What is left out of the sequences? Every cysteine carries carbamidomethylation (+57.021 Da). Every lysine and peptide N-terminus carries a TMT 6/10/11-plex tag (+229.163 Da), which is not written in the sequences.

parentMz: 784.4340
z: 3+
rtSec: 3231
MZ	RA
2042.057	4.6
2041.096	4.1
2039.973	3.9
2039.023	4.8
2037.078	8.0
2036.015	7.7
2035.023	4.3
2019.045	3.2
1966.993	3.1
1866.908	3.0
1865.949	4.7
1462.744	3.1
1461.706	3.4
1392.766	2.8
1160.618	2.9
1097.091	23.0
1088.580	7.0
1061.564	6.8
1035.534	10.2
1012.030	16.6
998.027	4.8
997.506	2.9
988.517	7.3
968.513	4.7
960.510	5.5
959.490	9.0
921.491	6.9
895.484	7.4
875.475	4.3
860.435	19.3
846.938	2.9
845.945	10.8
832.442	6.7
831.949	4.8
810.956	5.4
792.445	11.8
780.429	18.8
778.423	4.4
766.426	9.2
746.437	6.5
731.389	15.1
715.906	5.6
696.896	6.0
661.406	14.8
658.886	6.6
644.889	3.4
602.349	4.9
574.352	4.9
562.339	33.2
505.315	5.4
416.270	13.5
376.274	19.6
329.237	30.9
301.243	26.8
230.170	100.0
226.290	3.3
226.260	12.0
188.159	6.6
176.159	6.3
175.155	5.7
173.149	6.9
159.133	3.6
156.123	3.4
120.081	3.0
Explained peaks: y1 376.27; y2 505.32; y3 562.34; y4 661.41; y5 792.45; y6 921.49; y7 1035.53; y8 2+ 696.90; y9 2+ 746.44; y10 2+ 810.96; y11 2+ 875.48; y12 2+ 968.51; y13 2+ 1012.03; b1 329.24; b2 416.27; b3 602.35; b4 731.39; b5 860.44; b6 959.49; b7 2+ 658.89; b8 2+ 715.91; b9 2+ 780.43; b10 2+ 845.95; b11 2+ 895.48; b13 2+ 988.52; a1 301.24; a3 574.35; a5 832.44; p-H2O 3+ 778.42; cleaved tag 230.17
Sequences that fit:
  VSWEEVKNEMVGEK - 99%
Mods: only the fixed ones; Backbone bonds with an ion: 13 of 13; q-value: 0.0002; Organism: Homo sapiens

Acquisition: Organism: Homo sapiens. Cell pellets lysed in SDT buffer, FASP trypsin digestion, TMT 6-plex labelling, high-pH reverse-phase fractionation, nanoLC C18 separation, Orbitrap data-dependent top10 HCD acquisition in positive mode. Conditions of this sample: strain: SaOS-2; material: osteosarcoma cells; tmt mix: MST4 overexpression and empty vector control, three replicates each. The protease here was trypsin. Instrument: Orbitrap Fusion (fragmentation by HCD).